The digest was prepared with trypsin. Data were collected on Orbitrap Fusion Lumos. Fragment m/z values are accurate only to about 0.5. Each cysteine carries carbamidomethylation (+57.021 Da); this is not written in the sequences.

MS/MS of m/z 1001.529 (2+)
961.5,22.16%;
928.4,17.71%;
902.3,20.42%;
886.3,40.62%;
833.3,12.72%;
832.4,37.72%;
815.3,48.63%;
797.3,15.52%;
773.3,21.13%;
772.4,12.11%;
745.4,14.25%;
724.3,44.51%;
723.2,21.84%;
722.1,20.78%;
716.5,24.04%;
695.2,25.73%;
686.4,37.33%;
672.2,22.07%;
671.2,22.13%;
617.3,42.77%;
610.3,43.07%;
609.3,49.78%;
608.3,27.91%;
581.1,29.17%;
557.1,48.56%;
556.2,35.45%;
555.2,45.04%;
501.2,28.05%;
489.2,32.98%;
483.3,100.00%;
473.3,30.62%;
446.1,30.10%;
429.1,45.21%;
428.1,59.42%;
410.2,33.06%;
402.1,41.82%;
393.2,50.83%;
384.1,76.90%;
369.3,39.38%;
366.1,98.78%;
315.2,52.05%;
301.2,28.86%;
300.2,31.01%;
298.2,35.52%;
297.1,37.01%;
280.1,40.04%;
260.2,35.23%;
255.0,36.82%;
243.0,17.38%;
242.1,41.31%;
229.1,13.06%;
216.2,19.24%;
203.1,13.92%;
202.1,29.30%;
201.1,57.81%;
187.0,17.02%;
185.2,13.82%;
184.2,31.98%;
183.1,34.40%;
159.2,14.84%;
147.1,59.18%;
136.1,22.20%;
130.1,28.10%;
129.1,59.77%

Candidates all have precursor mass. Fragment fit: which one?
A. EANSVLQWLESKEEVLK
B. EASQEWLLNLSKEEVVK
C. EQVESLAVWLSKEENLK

EANSVLQWLESKEEVLK, labeled A. Compare the matched b and y ions: 12 for A, 3 for B and 5 for C.

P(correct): 99%
Identified fragments: y1 147.1; y2 260.2; y5 617.3; y6 745.4; y7 832.4; y8 961.5; b2 201.1; b3 315.2; b4 402.1; b5 501.2; b8 928.4; y1-18 129.1; y2-18 242.1; b2-18 183.1; b3-18 297.1; b7-18 724.3; Imm-W 159.2; y7 isotope 833.3